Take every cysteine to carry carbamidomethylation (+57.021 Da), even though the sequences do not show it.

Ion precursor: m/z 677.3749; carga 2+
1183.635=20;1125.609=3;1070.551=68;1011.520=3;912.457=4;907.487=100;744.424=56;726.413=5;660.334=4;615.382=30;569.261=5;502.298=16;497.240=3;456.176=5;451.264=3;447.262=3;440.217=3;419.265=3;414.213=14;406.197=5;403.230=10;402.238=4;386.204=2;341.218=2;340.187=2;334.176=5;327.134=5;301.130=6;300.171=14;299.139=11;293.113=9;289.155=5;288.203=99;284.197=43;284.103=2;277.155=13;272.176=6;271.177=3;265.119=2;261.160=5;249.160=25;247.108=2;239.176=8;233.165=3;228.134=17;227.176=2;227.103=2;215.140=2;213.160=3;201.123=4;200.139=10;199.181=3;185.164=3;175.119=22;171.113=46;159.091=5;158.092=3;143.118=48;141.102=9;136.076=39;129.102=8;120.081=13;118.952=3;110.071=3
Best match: GILYYEIVDIR (0.99)
Mods: none | Calculated mass: 1352.7340 Da | Mass error: +0.9 ppm | Intensity explained: 80% | Bond coverage: 9 of 10 | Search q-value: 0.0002 | Precursor neutral mass: 1352.735 Da | Residues the ladder does not order: G1-I2
Peak labels:
mz,ion
175.119,y(1)
288.203,y(2)
403.230,y(3)
502.298,y(4)
615.382,y(5)
744.424,y(6)
907.487,y(7)
1070.551,y(8)
1183.635,y(9)
171.113,b(2)
284.197,b(3)
447.262,b(4)
158.092,y(1)-NH3
271.177,y(2)-NH3
386.204,y(3)-NH3
726.413,y(6)-H2O
143.118,a(2)
419.265,a(4)
185.164,int IV-CO
199.181,int IL-CO
213.160,int IV
227.176,int IL
249.160,int LY-CO
265.119,int YE-CO
277.155,int LY
293.113,int YE
299.139,int YY-CO
327.134,int YY
406.197,int YEI
440.217,int LYY
456.176,int YYE
569.261,int LYYE
136.076,Imm-Y

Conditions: Digest: trypsin. MS2 spectra: HCD, acquired on Orbitrap Exploris 480.